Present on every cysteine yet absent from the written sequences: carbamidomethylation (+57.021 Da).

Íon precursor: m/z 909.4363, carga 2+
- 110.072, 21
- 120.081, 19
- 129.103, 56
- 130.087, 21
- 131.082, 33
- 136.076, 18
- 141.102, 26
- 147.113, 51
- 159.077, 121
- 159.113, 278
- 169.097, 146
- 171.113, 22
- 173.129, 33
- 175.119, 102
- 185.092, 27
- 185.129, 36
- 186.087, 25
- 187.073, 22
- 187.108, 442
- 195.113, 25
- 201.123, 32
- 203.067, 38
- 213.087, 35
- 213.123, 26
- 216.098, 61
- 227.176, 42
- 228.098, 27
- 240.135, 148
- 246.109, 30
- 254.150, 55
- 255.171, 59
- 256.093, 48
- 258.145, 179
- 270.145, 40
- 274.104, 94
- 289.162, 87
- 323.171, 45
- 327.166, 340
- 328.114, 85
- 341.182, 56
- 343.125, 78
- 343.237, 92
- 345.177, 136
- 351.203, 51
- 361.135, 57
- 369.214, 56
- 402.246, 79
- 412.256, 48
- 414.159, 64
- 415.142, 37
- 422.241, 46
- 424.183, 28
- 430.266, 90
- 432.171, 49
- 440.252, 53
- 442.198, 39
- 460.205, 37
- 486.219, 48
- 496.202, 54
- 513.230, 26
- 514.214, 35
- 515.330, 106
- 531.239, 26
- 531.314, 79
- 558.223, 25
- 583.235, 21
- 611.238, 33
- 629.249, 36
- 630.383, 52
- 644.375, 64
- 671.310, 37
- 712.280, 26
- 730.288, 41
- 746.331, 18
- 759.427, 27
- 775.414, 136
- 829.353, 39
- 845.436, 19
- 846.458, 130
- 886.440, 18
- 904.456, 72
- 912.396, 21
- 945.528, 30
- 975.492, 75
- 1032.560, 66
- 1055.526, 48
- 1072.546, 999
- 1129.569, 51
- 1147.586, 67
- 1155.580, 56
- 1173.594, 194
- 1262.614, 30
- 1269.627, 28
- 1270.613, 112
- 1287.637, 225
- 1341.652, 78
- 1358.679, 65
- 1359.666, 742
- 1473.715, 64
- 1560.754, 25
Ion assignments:
175.119	y1+ +R
289.162	y2+ +N
402.246	y3+ +L
515.330	y4+ +L
644.375	y5+ +E
775.414	y6+ +M
904.456	y7+ +E
975.492	y8+ +A
1072.546	y9+ +P
1173.594	y10+ +T
1287.637	y11+ +N
1358.679	y12+ +A
187.108	b2+ +VS
258.145	b3+ +A
345.177	b4+ +S
460.205	b5+ +D
531.239	b6+ +A
746.331	b8+ +NT
886.440	y7-H2O+
1055.526	y9-NH3+
1155.580	y10-H2O+
1269.627	y11-H2O+
1270.613	y11-NH3+
1341.652	y12-NH3+
169.097	b2-H2O+
240.135	b3-H2O+
327.166	b4-H2O+
442.198	b5-H2O+
513.230	b6-H2O+
159.113	a2+
131.082	internal SA-CO
159.077	internal SA
186.087	internal AN
187.073	internal DA
203.067	internal SD
216.098	internal NT
227.176	internal LL
228.098	internal SAS-H2O
246.109	internal SAS
256.093	internal ASD-H2O
270.145	internal TPA
274.104	internal ASD
361.135	internal SASD
558.223	internal PAEME
671.310	internal PAEMEL
Peptide candidates:
- VSASDANTPAEMELLNR	almost certain
Mods: none; Theoretical neutral mass: 1816.8625 Da; Share of listed intensity explained: 61%; Bond coverage: 15 of 16

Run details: Species in the dataset: Spodoptera frugiperda and Trichoplusia ni. Sample details: strain: Sf21; material: cells; extract: tryptic peptides, high pH reversed-phase prefractionated; method: MaxQuant Andromeda peak list, HCD FTMS. Digested with trypsin. Processing: isotope clusters collapsed and converted to charge 1; other peaks left as measured.